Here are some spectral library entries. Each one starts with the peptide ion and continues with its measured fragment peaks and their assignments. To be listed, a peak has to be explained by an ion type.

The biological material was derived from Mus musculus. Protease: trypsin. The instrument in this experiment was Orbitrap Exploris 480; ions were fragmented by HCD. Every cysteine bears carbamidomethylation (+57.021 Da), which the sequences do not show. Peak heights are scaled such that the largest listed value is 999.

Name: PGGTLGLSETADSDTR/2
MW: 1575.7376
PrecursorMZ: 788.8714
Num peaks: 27
175.119 312 y1
212.102 106 b3
276.167 598 y2
295.140 266 b4-H2O
313.151 353 b4
398.241 114 a5
408.223 200 b5-H2O
426.236 131 b5
465.246 184 b6-H2O
478.225 206 y4
483.253 125 b6
568.345 210 a7
578.327 98 b7-H2O
596.337 115 b7
664.299 98 y6
765.336 255 y7
779.869 768 parent-H2O++
894.387 226 y8
981.417 885 y9
1077.469 130 y10-NH3
1081.531 124 b12-H2O
1094.496 233 y10
1151.517 999 y11
1264.606 312 y12
1301.583 314 b14
1422.679 102 y14
1479.698 152 y15
Confidence in the match: probable

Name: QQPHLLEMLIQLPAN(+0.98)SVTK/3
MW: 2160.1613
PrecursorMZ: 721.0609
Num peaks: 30
110.071 110 imm H
129.101 124 y1-H2O
147.112 103 y1
201.124 93 internal-VT
242.150 160 internal-IQ
257.125 65 b2
359.194 247 y7++
414.722 117 b7-H2O++
423.732 110 b7++
434.262 150 y4
489.247 298 b8++
536.783 113 b9-H2O++
545.789 176 b9++
549.290 114 y5
602.332 66 b10++
620.329 88 y6
699.360 77 y7-H2O
717.380 999 y7
770.412 75 y14-H2O++
830.458 262 y8
846.445 130 b7
941.497 137 y9-NH3
958.519 148 y9
959.495 86 b8-H2O
960.479 189 b8-NH3
977.497 181 b8
1071.618 72 y10
1073.557 104 b9-NH3
1090.572 258 b9
1203.666 115 b10
Confidence in the match: secure

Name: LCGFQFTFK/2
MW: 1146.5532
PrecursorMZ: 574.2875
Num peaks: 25
120.081 298 imm F
129.102 134 y1-H2O
130.087 95 y1-NH3
133.043 93 imm C(cam)
147.113 181 y1
218.060 68 internal-CG
246.128 170 a2
263.140 57 y4-NH3++
274.122 241 b2
276.135 50 internal-FQ
294.183 105 y2
331.143 58 b3
333.157 55 internal-GFQ
365.128 48 internal-CGF
395.232 135 y3
493.188 41 internal-CGFQ
508.740 55 y8-H2O++
509.233 50 y8-NH3++
517.743 251 y8++
542.299 161 y4
670.355 139 y5
817.425 168 y6
857.422 32 y7-NH3
874.447 999 y7
1034.477 396 y8
Confidence in the match: secure